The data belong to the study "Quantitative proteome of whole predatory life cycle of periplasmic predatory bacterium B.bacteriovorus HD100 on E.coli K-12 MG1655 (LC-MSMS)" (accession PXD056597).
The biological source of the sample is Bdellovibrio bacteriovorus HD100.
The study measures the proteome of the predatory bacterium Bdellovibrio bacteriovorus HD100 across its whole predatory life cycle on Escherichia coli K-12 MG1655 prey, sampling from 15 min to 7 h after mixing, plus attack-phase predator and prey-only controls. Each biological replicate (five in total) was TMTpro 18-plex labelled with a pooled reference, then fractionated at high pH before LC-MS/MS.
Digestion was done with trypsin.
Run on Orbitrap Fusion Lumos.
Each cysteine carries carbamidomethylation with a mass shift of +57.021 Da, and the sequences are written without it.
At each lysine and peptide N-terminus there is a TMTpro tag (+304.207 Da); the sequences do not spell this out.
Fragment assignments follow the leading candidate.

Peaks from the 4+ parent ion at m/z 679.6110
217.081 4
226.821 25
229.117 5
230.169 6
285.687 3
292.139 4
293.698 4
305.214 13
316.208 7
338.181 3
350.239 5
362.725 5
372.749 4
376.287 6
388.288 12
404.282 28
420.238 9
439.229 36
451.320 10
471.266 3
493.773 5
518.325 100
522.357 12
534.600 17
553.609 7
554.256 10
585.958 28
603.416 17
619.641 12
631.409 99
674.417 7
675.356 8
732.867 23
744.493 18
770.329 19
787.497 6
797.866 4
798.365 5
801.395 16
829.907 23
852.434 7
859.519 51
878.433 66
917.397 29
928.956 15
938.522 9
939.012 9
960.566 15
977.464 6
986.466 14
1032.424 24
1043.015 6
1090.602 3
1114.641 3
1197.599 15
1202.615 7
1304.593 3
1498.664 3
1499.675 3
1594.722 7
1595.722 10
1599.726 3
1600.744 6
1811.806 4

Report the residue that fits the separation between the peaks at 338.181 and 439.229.
The gap is 101.048, which matches threonine (T), residue mass 101.048.

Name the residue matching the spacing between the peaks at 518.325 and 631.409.
The two peaks differ by 113.084; this matches leucine or isoleucine (L/I), residue mass 113.084.

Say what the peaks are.
217.08 [int. DT] | 229.12 [int. LD] | 292.14 [int. PGH] | 305.21 [whole tag] | 338.18 [y2] | 376.29 [a1] | 404.28 [b1] | 439.23 [y3] | 518.33 [b2] | 534.60 [y10³⁺] | 553.61 [y11³⁺] | 554.26 [y4] | 585.96 [y12³⁺] | 603.42 [a3] | 619.64 [y13³⁺] | 631.41 [b3] | 675.36 [p-NH3⁴⁺] | 732.87 [y9²⁺] | 744.49 [b4] | 770.33 [y6] | 801.40 [y10²⁺] | 829.91 [y11²⁺] | 859.52 [b5] | 878.43 [y12²⁺] | 917.40 [y7] | 928.96 [y13²⁺] | 960.57 [b6] | 977.46 [y14-H2O²⁺] | 986.47 [y14²⁺] | 1032.42 [y8] | 1043.02 [y15²⁺] | 1114.64 [b8]

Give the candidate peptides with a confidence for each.
1) VNLLDTPGHKDFSEDTYR - almost certain